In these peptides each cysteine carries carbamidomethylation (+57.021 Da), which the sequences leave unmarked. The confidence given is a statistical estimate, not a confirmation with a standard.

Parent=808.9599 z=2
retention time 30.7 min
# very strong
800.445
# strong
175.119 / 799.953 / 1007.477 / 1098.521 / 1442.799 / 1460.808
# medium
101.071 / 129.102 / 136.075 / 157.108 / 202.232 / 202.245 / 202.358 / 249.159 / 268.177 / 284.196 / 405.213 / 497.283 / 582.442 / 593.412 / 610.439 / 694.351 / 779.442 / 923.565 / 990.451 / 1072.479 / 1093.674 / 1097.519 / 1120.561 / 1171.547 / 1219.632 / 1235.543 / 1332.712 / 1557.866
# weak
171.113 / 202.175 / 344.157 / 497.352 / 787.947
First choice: RKLVIPSELGYGER - 0.99
PTMs: none
Precursor mass error: +0.4 ppm
Explained intensity: 68%
Backbone bonds with an ion: 8 of 13
Protein match: Peptidyl-prolyl cis-trans isomerase FKBP2 (FKBP2, P26885)
Residues: 102-115
Protein's organism: Homo sapiens
Measured neutral mass: 1615.905 Da
Order not shown by the fragments: P6-E8, L9-G10, Y11-E13
Ions assigned:
| m/z | ion |
|---|---|
| 136.075 | Y immonium |
| 157.108 | y1-H2O |
| 175.119 | y1 |
| 268.177 | b2-NH3 |
| 344.157 | y3-NH3 |
| 497.352 | b4 |
| 582.442 | a5 |
| 593.412 | b5-NH3 |
| 610.439 | b5 |
| 694.351 | y6 |
| 799.953 | prec-H2O++ |
| 800.445 | prec-NH3++ |
| 923.565 | b8 |
| 990.451 | y9-NH3 |
| 1007.477 | y9 |
| 1093.674 | b10 |
| 1120.561 | y10 |
| 1219.632 | y11 |
| 1332.712 | y12 |
| 1442.799 | b13 |
| 1460.808 | y13 |
Another precursor seems to contribute: VALVYGQM[Oxidation]NEPPGAR (2+), giving b2 171.113, b3 284.196, y5 497.283, y10 1072.479, y11 1235.543

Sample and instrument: Taxonomy: Homo sapiens. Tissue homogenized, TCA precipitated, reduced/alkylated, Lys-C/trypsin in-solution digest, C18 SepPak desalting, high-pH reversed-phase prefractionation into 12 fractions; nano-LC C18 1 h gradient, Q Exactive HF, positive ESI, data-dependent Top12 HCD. Recorded for this sample: material: right atrium biopsy; clinical group: mitral valve regurgitation; fraction: 9. The protein sample was treated with trypsin for digestion. Fragment ions were generated by HCD.